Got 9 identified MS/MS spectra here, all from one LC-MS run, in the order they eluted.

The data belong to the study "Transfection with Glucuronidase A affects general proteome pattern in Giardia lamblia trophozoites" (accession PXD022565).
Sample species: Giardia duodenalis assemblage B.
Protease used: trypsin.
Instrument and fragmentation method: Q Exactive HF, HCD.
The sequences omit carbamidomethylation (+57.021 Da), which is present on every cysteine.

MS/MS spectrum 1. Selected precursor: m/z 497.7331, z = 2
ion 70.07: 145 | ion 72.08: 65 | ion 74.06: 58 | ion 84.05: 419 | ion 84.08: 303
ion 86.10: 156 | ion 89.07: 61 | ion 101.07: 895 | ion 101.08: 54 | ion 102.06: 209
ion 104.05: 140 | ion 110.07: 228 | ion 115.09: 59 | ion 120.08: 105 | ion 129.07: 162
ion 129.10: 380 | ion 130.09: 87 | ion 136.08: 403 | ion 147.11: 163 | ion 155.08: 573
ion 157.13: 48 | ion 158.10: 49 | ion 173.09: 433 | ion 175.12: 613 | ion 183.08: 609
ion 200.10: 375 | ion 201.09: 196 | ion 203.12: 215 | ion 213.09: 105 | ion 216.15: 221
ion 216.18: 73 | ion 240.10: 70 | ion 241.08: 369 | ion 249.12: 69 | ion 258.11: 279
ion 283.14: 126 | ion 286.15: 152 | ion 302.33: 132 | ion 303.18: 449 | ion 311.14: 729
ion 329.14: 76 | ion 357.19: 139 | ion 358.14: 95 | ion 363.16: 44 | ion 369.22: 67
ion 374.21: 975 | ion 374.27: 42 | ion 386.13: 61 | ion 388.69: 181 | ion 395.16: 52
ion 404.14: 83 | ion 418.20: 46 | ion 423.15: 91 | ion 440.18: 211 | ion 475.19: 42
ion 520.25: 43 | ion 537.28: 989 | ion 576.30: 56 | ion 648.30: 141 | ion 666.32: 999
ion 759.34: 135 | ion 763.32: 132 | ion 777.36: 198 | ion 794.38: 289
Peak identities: imm E-H2O (84.05), imm Q (101.07), a1 (102.06), imm Y (136.08), a2 (173.09), y1 (175.12), b2-H2O (183.08), int(AQ) (200.10), b2 (201.09), int(QE-H2O) (240.10), int(QE) (258.11), y2-NH3 (286.15), y2 (303.18), b3-H2O (311.14), b3 (329.14), y3-NH3 (357.19), y3 (374.21), y6-H2O^2 (388.69), b4-H2O (440.18), y4-NH3 (520.25), y4 (537.28), y5-H2O (648.30), y5 (666.32), y6-NH3 (777.36), y6 (794.38)
Call: EAQEYAQR (0.99)
Precursor mass error: +0.1 ppm; Bonds covered: 6 of 7; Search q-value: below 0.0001; Source protein: Putative Spindle pole protein (QR46_3283, A0A132NRQ5); Taxon: Giardia duodenalis; Neutral mass: 993.452 Da

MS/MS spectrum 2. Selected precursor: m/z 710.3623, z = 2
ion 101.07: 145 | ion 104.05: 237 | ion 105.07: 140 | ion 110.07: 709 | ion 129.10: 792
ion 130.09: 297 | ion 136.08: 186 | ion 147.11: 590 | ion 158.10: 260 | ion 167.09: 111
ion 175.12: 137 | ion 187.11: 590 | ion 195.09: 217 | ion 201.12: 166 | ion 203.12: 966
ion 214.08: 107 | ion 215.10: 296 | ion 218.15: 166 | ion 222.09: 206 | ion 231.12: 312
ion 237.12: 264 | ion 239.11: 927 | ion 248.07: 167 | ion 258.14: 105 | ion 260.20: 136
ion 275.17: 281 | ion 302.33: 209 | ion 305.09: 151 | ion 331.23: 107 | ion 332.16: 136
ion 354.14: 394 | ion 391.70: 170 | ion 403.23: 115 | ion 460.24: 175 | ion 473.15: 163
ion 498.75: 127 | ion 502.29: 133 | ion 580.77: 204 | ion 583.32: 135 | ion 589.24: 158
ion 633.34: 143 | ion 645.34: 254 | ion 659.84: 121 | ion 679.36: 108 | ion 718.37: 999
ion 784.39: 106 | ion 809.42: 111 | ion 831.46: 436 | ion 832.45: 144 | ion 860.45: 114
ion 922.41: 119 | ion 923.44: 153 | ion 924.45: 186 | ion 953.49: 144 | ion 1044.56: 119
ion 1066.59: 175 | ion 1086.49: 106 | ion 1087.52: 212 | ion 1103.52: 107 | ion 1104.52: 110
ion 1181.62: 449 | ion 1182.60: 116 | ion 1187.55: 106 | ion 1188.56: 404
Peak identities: imm Q (101.07), imm H (110.07), y1-H2O (129.10), y1-NH3 (130.09), y1 (147.11), b2 (239.11), y2 (260.20), y3 (331.23), b3 (354.14), b10^2 (580.77), y5 (583.32), y11^2 (659.84), y8 (953.49), y9 (1066.59), y10 (1181.62)
Call: THDIEQLHDALK (0.99)
Precursor mass error: -3.8 ppm; Bonds covered: 8 of 11; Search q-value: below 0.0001; Neutral mass: 1418.710 Da

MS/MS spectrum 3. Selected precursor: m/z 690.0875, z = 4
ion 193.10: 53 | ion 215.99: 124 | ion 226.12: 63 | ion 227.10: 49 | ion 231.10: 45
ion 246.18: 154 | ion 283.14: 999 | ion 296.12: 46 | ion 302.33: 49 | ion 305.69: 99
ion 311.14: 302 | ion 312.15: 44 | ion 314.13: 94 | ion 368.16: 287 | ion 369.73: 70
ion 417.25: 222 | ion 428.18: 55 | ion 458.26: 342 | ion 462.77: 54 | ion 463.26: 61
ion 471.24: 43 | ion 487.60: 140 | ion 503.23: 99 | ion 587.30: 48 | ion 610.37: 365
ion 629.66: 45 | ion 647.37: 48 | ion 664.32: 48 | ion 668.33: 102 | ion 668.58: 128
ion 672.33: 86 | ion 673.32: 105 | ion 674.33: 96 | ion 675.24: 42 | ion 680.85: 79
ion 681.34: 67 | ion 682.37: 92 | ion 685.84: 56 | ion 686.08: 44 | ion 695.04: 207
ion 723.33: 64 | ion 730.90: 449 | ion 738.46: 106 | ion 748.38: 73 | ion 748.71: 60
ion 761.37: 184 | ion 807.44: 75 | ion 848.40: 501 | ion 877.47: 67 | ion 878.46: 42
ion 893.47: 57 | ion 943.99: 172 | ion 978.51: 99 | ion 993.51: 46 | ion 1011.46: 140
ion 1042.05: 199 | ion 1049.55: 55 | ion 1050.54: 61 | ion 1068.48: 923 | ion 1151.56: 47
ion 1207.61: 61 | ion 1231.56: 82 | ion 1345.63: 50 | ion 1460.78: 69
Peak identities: b3-H2O (296.12), y5^2 (305.69), b3 (314.13), y6^2 (369.73), b4 (428.18), y8^2 (462.77), y13^3 (487.60), y5 (610.37), y17^3 (629.66), y24^4 (668.33), y24^4 isotope (668.58), b6 (675.24), y12^2 (682.37), prec-NH3^4 (685.84), y19^3 (695.04), y13^2 (730.90), y6 (738.46), y20^3 (748.38), y16^2 (893.47), y17^2 (943.99), y18^2 (993.51), y19^2 (1042.05), y13 (1460.78)
Call: SPENSCPVTTSHPPQVDADKPQIPR (0.99)
Precursor mass error: +0.8 ppm; Bonds covered: 13 of 24; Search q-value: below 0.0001; Neutral mass: 2756.321 Da
Likely co-fragmented peptide: FYGYSSSEPDVK (2+, m/z 689.81): y2 (246.18), b2 (311.14), b3 (368.16), y4 (458.26), y5 (587.30), y6 (674.33), y7 (761.37), y8 (848.40), y9 (1011.46), y10 (1068.48)

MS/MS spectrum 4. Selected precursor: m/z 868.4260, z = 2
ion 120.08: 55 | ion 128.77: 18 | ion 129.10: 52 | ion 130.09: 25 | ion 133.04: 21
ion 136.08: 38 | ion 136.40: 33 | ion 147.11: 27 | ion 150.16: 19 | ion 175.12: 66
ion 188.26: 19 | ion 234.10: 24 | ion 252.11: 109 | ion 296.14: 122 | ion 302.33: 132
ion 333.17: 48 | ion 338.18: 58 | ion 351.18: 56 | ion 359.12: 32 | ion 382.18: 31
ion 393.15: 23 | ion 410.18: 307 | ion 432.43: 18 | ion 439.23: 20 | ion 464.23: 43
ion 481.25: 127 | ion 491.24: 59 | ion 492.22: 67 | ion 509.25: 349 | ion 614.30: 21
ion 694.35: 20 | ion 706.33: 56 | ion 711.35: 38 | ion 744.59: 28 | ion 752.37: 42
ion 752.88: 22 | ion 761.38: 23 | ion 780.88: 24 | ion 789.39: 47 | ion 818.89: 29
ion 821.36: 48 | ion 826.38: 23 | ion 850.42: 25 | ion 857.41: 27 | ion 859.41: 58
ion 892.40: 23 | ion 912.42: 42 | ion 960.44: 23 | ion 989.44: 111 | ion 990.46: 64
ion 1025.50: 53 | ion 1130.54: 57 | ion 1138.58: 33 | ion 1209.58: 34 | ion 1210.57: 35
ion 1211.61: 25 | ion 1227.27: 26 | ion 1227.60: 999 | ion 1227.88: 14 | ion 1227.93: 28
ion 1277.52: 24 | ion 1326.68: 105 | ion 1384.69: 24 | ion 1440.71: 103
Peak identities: imm Y (136.08), y1 (175.12), int(HN) (252.11), b3 (296.14), y2 (338.18), int(HNV) (351.18), a4 (382.18), b4-NH3 (393.15), b4 (410.18), a5 (481.25), b5-H2O (491.24), b5-NH3 (492.22), b5 (509.25), y10^2 (614.30), y5 (694.35), y13-NH3^2 (780.88), y13^2 (789.39), y6 (857.41), prec-H2O^2 (859.41), y9 (1130.54), y10-H2O (1209.58), y10-NH3 (1210.57), y10 (1227.60), y11 (1326.68), y12 (1440.71)
Call: TGHNVPTATYNLEYR (0.99)
Precursor mass error: +2.8 ppm; Bonds covered: 9 of 14; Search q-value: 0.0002; Neutral mass: 1734.837 Da

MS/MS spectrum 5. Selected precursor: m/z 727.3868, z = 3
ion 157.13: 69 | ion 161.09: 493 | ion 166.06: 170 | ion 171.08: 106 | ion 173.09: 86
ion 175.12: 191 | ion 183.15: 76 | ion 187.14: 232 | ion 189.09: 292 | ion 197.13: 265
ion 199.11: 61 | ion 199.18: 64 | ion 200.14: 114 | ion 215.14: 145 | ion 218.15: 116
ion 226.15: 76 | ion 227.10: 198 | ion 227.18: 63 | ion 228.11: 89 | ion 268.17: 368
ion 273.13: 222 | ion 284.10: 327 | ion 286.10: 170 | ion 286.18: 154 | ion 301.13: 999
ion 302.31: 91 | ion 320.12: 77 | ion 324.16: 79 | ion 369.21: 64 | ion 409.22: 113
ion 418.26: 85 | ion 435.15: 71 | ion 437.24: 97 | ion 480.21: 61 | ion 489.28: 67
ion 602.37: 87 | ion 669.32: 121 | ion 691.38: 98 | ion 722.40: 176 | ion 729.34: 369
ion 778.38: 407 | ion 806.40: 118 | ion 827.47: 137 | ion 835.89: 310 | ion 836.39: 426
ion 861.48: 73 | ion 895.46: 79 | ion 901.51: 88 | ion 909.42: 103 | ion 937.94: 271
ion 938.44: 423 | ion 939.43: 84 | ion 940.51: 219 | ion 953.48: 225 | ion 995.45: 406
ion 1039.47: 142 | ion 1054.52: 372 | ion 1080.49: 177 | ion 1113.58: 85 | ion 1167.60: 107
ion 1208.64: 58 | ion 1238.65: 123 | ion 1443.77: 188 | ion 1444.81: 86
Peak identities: y2-H2O (200.14), y2 (218.15), a2 (273.13), b2 (301.13), y4 (418.26), y13^2 (722.40), y15^2 (827.47), y8 (861.48), y17^2 (940.51), y13 (1443.77)
Call: YHPEPLPKEDLMQALSIAK (0.90)
Precursor mass error: +1.8 ppm; Bonds covered: 6 of 18; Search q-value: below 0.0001; Neutral mass: 2179.139 Da

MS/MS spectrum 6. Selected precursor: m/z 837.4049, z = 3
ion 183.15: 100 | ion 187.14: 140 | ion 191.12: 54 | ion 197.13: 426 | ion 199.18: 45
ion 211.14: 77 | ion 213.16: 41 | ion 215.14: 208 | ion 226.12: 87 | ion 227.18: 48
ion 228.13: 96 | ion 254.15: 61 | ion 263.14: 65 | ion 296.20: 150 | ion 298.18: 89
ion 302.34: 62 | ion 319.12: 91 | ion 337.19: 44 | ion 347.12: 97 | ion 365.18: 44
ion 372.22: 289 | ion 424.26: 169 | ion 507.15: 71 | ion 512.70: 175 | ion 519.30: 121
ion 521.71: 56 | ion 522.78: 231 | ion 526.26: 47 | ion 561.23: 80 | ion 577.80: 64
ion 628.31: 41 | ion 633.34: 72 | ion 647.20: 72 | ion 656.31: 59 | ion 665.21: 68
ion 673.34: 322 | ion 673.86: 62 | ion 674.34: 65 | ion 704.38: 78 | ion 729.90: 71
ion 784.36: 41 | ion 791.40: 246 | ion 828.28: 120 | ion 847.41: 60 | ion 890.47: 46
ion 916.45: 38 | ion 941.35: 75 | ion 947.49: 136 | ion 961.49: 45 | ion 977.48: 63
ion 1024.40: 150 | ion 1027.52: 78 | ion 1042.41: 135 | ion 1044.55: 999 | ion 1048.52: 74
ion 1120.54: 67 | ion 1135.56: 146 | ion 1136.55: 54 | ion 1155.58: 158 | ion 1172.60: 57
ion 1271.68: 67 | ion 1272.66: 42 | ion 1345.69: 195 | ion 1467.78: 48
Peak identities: int(LT-CO) (187.14), int(PV) (197.13), int(LT) (215.14), int(QP) (226.12), int(VQ) (228.13), int(PGV) (254.15), int(PVV) (296.20), int(TPV) (298.18), a2 (319.12), b2 (347.12), y3 (372.22), int(PVVQ) (424.26), b3 (507.15), y4 (519.30), y10^2 (522.78), int(PGVSAN) (526.26), y11-H2O^2 (577.80), y5 (633.34), b5-H2O (647.20), b5 (665.21), y6 (704.38), y7 (791.40), b6 (828.28), y8 (890.47), b7 (941.35), y9 (947.49), b8-H2O (1024.40), y10-NH3 (1027.52), b8 (1042.41), y10 (1044.55), y11-NH3 (1155.58), y11 (1172.60), y12 (1271.68), y14 (1467.78)
Call: CWCSAYLTPVVQPGVSANFPQK picked at isotope +1 (0.90)
Bonds covered: 16 of 21; Neutral mass: 2509.193 Da (M+1 peak)

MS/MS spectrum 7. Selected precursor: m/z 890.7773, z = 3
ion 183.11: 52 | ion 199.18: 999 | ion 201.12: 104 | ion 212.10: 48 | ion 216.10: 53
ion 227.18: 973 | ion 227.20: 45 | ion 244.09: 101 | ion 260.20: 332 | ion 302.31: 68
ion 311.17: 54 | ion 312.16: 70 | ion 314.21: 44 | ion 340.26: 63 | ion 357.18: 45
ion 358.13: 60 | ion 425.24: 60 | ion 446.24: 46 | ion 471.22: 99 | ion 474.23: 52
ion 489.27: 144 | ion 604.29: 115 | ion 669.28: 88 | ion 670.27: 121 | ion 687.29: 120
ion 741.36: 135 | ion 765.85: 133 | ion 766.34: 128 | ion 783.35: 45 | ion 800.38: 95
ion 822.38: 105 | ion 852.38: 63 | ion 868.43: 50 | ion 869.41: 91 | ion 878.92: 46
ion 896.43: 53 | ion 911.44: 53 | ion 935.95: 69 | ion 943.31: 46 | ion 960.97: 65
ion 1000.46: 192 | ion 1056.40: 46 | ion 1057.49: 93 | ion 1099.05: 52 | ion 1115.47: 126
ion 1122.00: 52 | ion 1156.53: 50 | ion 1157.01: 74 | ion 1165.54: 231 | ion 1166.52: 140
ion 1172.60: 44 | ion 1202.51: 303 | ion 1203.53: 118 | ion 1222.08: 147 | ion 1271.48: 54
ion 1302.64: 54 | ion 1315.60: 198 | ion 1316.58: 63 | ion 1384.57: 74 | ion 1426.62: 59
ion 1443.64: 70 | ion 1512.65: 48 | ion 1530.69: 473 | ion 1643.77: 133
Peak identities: int(IS-H2O) (183.11), a2 (199.18), int(IS) (201.12), int(SQ) (216.10), b2 (227.18), int(EN) (244.09), y2 (260.20), int(LIS) (314.21), b3 (340.26), int(ENL) (357.18), int(NEN) (358.13), int(NENL) (471.22), y5 (489.27), y6 (604.29), y7 (741.36), y14^2 (765.85), y15^2 (822.38), y8-NH3 (852.38), y8 (869.41), y16^2 (878.92), b8-NH3 (896.43), y17^2 (935.95), y9 (1000.46), y19^2 (1057.49), y10 (1115.47), y20^2 (1122.00), y21-H2O^2 (1156.53), y21-NH3^2 (1157.01), y21^2 (1165.54), y11 (1202.51), y22^2 (1222.08), y12 (1315.60), y13-NH3 (1426.62), y13 (1443.64), y14 (1530.69), y15 (1643.77)
Call: ILISENENLISQLSDMQHDGGDLK picked at isotope +1 (0.90)
Bonds covered: 18 of 23; Neutral mass: 2669.310 Da (M+1 peak)

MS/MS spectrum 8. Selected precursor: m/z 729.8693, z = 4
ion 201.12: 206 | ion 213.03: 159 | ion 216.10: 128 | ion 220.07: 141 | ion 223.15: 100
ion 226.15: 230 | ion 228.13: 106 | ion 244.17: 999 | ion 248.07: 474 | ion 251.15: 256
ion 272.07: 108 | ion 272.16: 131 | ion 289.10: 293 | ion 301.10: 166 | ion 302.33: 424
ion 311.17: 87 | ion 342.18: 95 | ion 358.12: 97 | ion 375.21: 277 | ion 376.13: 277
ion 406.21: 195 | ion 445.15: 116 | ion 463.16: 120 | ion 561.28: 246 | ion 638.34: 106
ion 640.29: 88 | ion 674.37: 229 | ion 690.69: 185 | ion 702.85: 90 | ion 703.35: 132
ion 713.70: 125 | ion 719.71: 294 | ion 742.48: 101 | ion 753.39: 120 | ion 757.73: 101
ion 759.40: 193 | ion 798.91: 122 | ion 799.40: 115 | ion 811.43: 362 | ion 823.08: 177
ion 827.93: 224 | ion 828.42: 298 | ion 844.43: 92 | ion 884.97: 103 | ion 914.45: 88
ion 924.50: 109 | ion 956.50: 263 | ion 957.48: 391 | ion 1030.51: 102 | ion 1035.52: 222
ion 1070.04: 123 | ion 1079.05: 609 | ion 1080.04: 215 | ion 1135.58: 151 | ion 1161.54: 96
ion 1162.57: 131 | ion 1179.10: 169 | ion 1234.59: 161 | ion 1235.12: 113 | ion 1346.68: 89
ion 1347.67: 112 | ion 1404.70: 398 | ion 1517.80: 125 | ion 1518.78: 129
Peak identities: int(SL) (201.12), int(QS) (216.10), int(SC-CO) (220.07), int(LH-CO) (223.15), y2-H2O (226.15), y2 (244.17), int(SC) (248.07), int(LH) (251.15), b3 (272.16), int(CQ) (289.10), int(SCQ-H2O) (358.12), y3 (375.21), int(SCQ) (376.13), y6^2 (406.21), y4 (561.28), y5 (674.37), y18^3 (690.69), y11^2 (702.85), y11^2 isotope (703.35), y19^3 (719.71), y12^2 (759.40), y6 (811.43), y13^2 (827.93), b18-H2O^2 (914.45), y7 (924.50), y16^2 (956.50), y18^2 (1035.52), y19-H2O^2 (1070.04), y19^2 (1079.05), y20^2 (1135.58), y21^2 (1179.10), y10 (1347.67), y11 (1404.70), y12 (1517.80)
Call: IASCQSLSGTGSLHIGFEFLHLWMPK (0.99)
Precursor mass error: +0.6 ppm; Bonds covered: 16 of 25; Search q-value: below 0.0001; Source protein: Aspartate aminotransferase (QR46_2585, A0A132NTM9); Taxon: Giardia duodenalis; Neutral mass: 2915.448 Da

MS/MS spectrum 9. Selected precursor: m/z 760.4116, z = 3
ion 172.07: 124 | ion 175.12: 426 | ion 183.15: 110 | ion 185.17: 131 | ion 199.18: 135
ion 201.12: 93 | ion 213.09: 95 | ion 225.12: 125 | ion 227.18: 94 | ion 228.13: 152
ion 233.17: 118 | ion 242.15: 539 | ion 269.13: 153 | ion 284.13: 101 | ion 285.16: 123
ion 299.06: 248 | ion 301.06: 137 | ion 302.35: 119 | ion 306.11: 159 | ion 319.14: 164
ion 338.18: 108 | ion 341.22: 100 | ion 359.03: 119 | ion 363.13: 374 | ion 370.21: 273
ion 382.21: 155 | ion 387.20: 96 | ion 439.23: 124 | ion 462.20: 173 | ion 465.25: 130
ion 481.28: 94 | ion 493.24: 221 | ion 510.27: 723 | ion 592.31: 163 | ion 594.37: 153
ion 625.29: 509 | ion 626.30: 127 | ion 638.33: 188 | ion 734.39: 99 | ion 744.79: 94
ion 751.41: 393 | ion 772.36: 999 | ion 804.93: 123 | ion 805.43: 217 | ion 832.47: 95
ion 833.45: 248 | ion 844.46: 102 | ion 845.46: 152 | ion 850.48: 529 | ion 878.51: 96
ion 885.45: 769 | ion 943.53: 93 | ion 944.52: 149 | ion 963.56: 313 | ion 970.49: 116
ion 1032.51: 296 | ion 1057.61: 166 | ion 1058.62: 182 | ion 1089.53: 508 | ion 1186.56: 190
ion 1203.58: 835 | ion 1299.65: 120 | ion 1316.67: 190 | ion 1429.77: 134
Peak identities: int(NG) (172.07), y1 (175.12), int(LI-CO) (199.18), b2-NH3 (225.12), int(LI) (227.18), int(IN) (228.13), b2 (242.15), int(PNG) (269.13), y2 (338.18), int(LIN) (341.22), b3 (370.21), y3 (439.23), int(GFLF) (465.25), int(PNGIV) (481.28), y4-NH3 (493.24), y4 (510.27), y5 (625.29), b6 (638.33), b7-NH3 (734.39), b7 (751.41), y6 (772.36), b8-H2O (832.47), b8-NH3 (833.45), b8 (850.48), y7 (885.45), b9 (963.56), y8 (1032.51), y9 (1089.53), y10-NH3 (1186.56), y10 (1203.58), y11 (1316.67)
Call: LQQPNGIVLINGFLFDATYR (0.99)
Precursor mass error: +0.9 ppm; Bonds covered: 16 of 19; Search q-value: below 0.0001; Neutral mass: 2278.213 Da